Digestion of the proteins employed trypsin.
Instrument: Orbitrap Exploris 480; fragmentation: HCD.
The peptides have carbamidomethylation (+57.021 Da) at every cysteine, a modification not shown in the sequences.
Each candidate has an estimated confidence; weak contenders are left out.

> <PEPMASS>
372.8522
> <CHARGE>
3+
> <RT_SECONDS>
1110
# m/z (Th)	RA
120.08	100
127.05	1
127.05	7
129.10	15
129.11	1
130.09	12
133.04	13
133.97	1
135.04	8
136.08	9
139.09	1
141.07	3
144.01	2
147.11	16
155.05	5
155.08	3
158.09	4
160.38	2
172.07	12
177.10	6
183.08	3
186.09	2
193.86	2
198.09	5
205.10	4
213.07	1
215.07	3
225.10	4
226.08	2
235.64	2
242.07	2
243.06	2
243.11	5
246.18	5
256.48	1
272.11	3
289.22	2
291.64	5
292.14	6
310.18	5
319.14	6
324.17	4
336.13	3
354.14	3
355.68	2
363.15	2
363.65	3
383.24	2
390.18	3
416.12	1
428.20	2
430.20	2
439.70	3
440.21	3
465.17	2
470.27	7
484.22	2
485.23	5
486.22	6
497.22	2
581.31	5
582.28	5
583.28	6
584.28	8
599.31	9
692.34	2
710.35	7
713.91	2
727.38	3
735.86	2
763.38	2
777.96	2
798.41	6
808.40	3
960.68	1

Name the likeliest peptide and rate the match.
FGNAQESHVK
Match confidence: 99%

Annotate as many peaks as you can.
120.08 imm(F)
147.11 y1
129.10 y1-18
172.07 int(GN)
130.09 y1-17
599.31 y5
470.27 y4
710.35 y6-17
177.10 a2
798.41 y7
319.14 b3
243.11 int(GNA)
246.18 y2
581.31 y5-18
205.10 b2
225.10 int(SH)
158.09 int(NA-28)
324.17 int(SHV)
390.18 b4
727.38 y6
354.14 int(ESH)
336.13 int(ESH-18)
355.68 y6-17^2
383.24 y3
235.64 y4^2
186.09 int(NA)

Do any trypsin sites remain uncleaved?
Zero.